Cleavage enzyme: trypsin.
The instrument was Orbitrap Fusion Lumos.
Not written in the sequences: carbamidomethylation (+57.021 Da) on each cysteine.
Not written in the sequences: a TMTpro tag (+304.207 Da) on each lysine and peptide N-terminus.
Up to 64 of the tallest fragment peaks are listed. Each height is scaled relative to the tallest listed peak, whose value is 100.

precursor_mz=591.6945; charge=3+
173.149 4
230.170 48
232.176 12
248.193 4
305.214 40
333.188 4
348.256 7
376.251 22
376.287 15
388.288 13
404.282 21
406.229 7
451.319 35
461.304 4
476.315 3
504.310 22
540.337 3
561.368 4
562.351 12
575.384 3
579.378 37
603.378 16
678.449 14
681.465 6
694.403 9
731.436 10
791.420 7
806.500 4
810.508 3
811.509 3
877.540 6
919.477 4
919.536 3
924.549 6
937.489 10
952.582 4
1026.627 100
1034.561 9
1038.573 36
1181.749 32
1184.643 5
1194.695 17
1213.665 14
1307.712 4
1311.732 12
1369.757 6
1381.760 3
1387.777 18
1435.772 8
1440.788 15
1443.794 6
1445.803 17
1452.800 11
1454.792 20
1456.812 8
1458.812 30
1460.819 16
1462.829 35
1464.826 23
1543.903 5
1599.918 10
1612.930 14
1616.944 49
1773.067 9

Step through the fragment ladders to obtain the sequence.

The precursor ion at m/z 591.6945 carries charge 3+, so its neutral mass is 1772.062 Da.

y ladder from the C-terminus, baseline water + proton = 19.018:
y1 451.319: +432.301 = K(+304.21)
y2 579.378: +128.059 = Q
y3 694.403: +115.025 = D
y5 937.489: +243.086 = a mass that would fit D + Q, or E + N, or G + W
Between the last y ion and the whole peptide (MH+): 835.58 = a mass that would fit K(+304.21) + V, after taking off the terminal +304.21

Take a proton (1.007) as the start and read the b series from the N-terminus:
b1 404.282: +403.275 = V with the terminal +304.21
b 1194.695: +790.413 = a gap that this step does not resolve
Gap from the last b ion to MH+ - H2O: 560.36 = a mass that would fit K(+304.21) + Q

Across the two ladders, b 404.282 to the complement of y 937.489: 432.31 = K(+304.21)

So far the sequence reads VK<243.086>DQK, with masses in place of the unread parts.

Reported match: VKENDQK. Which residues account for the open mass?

EN accounts for the 243.086 gap (calc. 243.086).
Calculated mass 1772.061 Da; observed 1772.062 Da.

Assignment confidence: 0.99
Assignments: cleaved tag (305.214), y_2 (579.378), y_1 (451.319), b_1 (404.282), b_5 (1194.695), a_1 (376.287), y_2-NH3 (562.351), y_5 (937.489), y_3 (694.403), prec (1773.067), y_4-NH3 (791.420), y_5-H2O (919.477), y_2-H2O (561.368), b_4²⁺ (540.337)